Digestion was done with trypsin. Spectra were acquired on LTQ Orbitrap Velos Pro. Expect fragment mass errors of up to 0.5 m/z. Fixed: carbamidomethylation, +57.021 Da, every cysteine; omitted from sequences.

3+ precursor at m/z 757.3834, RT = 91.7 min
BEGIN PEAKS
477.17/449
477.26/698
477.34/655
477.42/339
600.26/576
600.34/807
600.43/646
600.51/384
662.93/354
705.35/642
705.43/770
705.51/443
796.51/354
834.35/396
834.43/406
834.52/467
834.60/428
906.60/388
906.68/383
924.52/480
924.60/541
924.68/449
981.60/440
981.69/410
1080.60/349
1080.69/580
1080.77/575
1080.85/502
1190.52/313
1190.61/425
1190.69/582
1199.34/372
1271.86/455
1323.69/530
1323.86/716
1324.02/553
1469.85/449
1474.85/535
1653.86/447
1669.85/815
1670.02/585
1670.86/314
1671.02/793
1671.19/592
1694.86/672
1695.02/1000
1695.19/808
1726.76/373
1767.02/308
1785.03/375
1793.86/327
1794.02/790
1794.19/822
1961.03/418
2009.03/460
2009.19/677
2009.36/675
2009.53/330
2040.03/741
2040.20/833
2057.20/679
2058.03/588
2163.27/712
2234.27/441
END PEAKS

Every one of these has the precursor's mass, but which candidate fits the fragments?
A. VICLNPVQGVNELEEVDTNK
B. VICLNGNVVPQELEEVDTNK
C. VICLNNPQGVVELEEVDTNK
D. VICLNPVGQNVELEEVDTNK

Answer A: VICLNPVQGVNELEEVDTNK. b and y ions with a match: 17 for A, 11 for B, 11 for C and 14 for D.

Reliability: 99%
Fragment assignments: b15 = 1695.02, b16 = 1794.19, b5 = 600.34, y6 = 705.43, b12 = 1323.86, y4 = 477.26, y10 = 1190.69, b10 = 1080.69, b8 = 924.60, y13 = 1474.85, y7 = 834.52, b9 = 981.60, y16 = 1785.03, b7 = 796.51